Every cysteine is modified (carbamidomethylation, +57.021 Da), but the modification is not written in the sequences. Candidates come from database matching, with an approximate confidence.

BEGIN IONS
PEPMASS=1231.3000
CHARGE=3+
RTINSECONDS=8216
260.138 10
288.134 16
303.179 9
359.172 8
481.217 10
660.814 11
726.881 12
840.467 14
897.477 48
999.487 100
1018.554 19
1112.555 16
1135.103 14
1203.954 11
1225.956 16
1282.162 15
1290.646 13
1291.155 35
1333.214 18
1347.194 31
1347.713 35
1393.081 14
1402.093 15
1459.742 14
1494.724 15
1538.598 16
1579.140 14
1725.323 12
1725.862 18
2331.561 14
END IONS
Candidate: LQAVDDRYIHLQLIDIQYSASHIPQSEQWPK (60%)
Observed mass: 3690.878 Da
Interpreted peaks: 726.881 is b12(2+); 897.477 is b15(2+); 999.487 is y8; 1112.555 is y9; 1282.162 is b22-NH3(2+); 1290.646 is b22(2+); 1291.155 is b22(2+) iso1; 1347.194 is b23(2+); 1459.742 is b25(2+); 1494.724 is y13; 1725.862 is y29(2+)

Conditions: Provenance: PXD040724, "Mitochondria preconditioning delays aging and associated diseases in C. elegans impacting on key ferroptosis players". Species of origin: Caenorhabditis elegans. For digestion, trypsin was used. The instrument in this experiment was Q Exactive.